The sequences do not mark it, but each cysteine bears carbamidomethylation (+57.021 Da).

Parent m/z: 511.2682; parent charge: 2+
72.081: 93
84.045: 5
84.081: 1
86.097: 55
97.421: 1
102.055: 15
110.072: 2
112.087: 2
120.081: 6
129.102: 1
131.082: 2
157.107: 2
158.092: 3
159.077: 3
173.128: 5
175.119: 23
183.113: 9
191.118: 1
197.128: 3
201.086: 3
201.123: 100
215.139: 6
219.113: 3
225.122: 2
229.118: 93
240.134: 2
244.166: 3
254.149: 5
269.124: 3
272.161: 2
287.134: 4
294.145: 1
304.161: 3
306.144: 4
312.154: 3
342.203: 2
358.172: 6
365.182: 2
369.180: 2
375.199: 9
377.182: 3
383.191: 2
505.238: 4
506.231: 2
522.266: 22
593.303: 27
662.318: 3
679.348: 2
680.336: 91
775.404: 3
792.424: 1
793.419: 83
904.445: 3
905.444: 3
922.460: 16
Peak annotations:
immonium V	72.081
immonium E-H2O	84.045
immonium L/I	86.097
immonium E	102.055
immonium R-NH3	112.087
immonium F	120.081
internal-SA-CO	131.082
y1-H2O+	157.107
y1-NH3+	158.092
internal-SA	159.077
y1+	175.119
internal-AF-CO	191.118
internal-AQ[+0.9840]	201.086
a2+	201.123
internal-AF	219.113
b2+	229.118
internal-ISA-H2O	254.149
internal-ISA	272.161
y2-NH3+	287.134
y2+	304.161
internal-SAF	306.144
b3+	342.203
y3-NH3+	358.172
y3+	375.199
internal-SAFA	377.182
y4-NH3+	505.238
y4+	522.266
y5+	593.303
y6+	680.336
y7-H2O+	775.404
y7+	793.419
y8-H2O+	904.445
y8-NH3+	905.444
y8+	922.460
Proposed sequence: VEISAFAQ[+0.9840]R
Confidence: secure
Mods: deamidation on Q8
Formula: C45H72N12O15
Precursor error: -2.1 ppm
Explained intensity: 93%
Cleavages seen: 8 of 8
Measured neutral mass: 1020.522 Da
Residues the ladder does not order: none

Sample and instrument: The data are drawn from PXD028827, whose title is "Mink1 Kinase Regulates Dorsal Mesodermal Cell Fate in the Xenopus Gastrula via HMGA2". The biological source of the sample is Xenopus tropicalis. Embryos lysed in RIPA buffer with protease and phosphatase inhibitors, soluble fraction kept, Bradford quantification; peptides split into enriched and flow-through fractions; LC-MS/MS on Orbitrap. The sample: material: whole embryo lysate, soluble fraction; genotype: wild type; treatment: uninjected control; time: stage 11.5. The measurements were made on LTQ Orbitrap Elite.